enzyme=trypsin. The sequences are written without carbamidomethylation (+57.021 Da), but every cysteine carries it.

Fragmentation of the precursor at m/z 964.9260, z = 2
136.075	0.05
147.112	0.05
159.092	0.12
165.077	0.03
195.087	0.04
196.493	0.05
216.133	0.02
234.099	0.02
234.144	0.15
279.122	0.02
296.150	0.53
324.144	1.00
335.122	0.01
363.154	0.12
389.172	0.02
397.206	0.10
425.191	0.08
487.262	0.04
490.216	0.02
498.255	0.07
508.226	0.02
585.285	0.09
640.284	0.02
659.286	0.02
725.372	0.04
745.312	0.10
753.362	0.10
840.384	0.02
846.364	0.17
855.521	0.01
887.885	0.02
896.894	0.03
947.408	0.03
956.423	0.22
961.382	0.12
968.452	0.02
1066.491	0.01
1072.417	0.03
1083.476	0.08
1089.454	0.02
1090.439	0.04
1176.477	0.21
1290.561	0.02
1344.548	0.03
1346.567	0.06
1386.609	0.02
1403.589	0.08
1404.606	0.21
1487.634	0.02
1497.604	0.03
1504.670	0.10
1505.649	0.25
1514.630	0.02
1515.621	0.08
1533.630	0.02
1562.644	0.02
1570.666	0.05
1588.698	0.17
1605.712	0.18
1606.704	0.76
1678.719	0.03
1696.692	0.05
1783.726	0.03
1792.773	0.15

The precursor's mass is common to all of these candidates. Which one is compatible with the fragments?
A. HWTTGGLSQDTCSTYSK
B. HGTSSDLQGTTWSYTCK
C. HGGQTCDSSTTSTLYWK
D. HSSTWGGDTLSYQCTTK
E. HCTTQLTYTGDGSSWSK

HWTTGGLSQDTCSTYSK, option A. Series b and y, matched ions: 22 for A, 2 for B, 2 for C, 1 for D and 2 for E.

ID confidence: very strong, 99%
Explained peaks: 324.144 -> b2, 296.150 -> a2, 956.423 -> prec-NH3++, 1176.477 -> y10, 1605.712 -> y15, 846.364 -> y7, 1588.698 -> y15-NH3, 234.144 -> y2, 961.382 -> y8, 159.092 -> Imm-W, 753.362 -> b7, 397.206 -> y3, 745.312 -> y6, 1504.670 -> y14, 585.285 -> y5, 425.191 -> b3, 1515.621 -> b14-NH3, 1083.476 -> b10, 1403.589 -> y13, 498.255 -> y4, 1346.567 -> y12, 136.075 -> Imm-Y, 147.112 -> y1, 725.372 -> a7, 1344.548 -> b12, 1072.417 -> y9-NH3, 640.284 -> b6, 508.226 -> b4-H2O, 1514.630 -> b14-H2O, 216.133 -> y2-H2O, 887.885 -> y16-NH3++, 1089.454 -> y9, 1487.634 -> y14-NH3, 840.384 -> b8, 968.452 -> b9